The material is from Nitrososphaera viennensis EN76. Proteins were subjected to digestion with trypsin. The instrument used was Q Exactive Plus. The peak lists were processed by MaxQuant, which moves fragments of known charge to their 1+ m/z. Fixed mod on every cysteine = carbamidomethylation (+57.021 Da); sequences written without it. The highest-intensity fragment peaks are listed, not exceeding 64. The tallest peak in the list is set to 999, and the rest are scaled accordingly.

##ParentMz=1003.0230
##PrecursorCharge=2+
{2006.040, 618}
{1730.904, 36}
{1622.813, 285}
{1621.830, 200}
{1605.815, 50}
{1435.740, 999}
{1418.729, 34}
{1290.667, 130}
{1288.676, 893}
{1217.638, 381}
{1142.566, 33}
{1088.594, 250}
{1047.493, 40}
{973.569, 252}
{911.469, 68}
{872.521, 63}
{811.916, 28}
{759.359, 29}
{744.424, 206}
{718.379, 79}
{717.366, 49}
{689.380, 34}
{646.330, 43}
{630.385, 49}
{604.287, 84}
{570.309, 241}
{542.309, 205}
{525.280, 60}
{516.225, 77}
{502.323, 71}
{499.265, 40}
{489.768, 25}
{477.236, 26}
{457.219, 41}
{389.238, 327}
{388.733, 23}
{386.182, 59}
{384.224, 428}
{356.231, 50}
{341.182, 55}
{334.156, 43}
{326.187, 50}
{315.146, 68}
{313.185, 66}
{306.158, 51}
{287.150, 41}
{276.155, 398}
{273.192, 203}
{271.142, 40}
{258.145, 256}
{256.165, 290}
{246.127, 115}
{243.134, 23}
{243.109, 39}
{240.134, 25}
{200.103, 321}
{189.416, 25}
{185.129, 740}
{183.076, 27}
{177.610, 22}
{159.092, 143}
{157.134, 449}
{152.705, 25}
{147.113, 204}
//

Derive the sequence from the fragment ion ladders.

The precursor's neutral mass is 2004.031 Da, given m/z 1003.0230 and charge 2+.

Stepping through the y ions from the C-terminus, beginning from water plus a proton (19.018):
y1 147.113: +128.095 = K
y2 276.155: +129.042 = E
y3 389.238: +113.083 = L/I
y4 502.323: +113.085 = L/I
y5 630.385: +128.062 = Q
y6 744.424: +114.039 = N
y7 872.521: +128.097 = K
y8 973.569: +101.048 = T
y9 1088.594: +115.025 = D
y10 1217.638: +129.044 = E
y11 1288.676: +71.038 = A
y12 1435.740: +147.064 = F
y13 1621.830: +186.090 = W
What remains between the final y ion and the whole peptide (MH+)? 383.21 = a gap, not read here

b ions in order from the N-terminus, measured from a proton (1.007):
b2 185.129: +184.122 = tentatively A + L/I, order unknown
b3 256.165: +71.036 = A
b4 384.224: +128.059 = Q
b5 570.309: +186.085 = W
b6 717.366: +147.057 = F

That gives [184.122]AQWFAEDTKNQLLEK; these steps do not settle the rest. Mass does not tell L from I, so L stands for either.

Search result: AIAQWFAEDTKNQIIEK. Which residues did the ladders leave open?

184.122: AI, 184.121 by calculation
Its calculated mass is 2004.032 Da, and the precursor gives 2004.031.

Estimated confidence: 0.99
Assignments: y1 at 147.113, a2 at 157.134, imm. W at 159.092, b2 at 185.129, AQ internal at 200.103, NQ internal at 243.109, IE internal at 243.134, b3 at 256.165, y2-H2O at 258.145, y2 at 276.155, QW-CO internal at 287.150, WF-CO internal at 306.158, IAQ internal at 313.185, QW internal at 315.146, WF internal at 334.156, a4 at 356.231, b4 at 384.224, AQW internal at 386.182, y3 at 389.238, IAQW internal at 499.265, y4 at 502.323, a5 at 542.309, b5 at 570.309, y5 at 630.385, a6 at 689.380, b6 at 717.366, y12^2 at 718.379, y6 at 744.424, y7 at 872.521, y8 at 973.569, y9 at 1088.594, y10 at 1217.638, y11 at 1288.676, y12-NH3 at 1418.729, y12 at 1435.740, y13 at 1621.830